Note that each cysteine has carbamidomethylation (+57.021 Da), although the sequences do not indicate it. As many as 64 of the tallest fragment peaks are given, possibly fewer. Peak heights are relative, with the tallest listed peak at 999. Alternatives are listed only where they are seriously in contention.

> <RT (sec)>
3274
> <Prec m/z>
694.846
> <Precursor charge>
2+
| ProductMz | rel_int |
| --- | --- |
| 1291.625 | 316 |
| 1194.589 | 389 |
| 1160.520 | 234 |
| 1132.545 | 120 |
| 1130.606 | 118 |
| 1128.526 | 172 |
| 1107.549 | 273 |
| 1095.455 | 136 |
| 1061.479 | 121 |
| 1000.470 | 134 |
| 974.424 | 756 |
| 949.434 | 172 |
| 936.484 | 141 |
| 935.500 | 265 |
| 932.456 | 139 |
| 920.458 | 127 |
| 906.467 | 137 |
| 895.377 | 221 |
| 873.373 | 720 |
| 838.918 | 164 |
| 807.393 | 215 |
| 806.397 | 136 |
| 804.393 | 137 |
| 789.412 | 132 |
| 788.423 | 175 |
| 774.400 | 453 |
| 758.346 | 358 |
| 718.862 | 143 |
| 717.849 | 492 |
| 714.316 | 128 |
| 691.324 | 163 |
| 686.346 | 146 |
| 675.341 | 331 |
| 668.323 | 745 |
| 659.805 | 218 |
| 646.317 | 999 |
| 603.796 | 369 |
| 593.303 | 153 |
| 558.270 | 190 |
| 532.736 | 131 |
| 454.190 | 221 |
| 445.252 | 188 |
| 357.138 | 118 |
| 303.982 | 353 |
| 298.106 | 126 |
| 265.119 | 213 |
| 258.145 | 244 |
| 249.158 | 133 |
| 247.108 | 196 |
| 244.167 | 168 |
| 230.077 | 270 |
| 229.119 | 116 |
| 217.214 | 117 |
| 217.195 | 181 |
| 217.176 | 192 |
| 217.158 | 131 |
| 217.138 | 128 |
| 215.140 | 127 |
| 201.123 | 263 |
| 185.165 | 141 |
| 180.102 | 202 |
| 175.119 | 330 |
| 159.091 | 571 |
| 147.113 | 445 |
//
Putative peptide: PPSGDFLTEGGGVR (confidence 99%)
Calculated mass: 1387.6732 Da
Share of listed intensity explained: 23%
Bond coverage: 8 of 13
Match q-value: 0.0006
Taxon: Bos taurus
Termini: one end was not made by the enzyme
Interpreted peaks: y1 (175.12) | int PSGD (357.14) | y5 (445.25) | b5 (454.19) | y13(2+) (646.32) | y7 (675.34) | y8 (788.42) | y9 (935.50) | y11 (1107.55) | y12 (1194.59) | y13 (1291.63)

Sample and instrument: Sample: Bos taurus. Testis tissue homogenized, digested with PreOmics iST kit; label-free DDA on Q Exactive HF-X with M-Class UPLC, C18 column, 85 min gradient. Experimental condition: material: testes parenchyma. Peptides were produced with trypsin as the protease. Peptide fragmentation: HCD.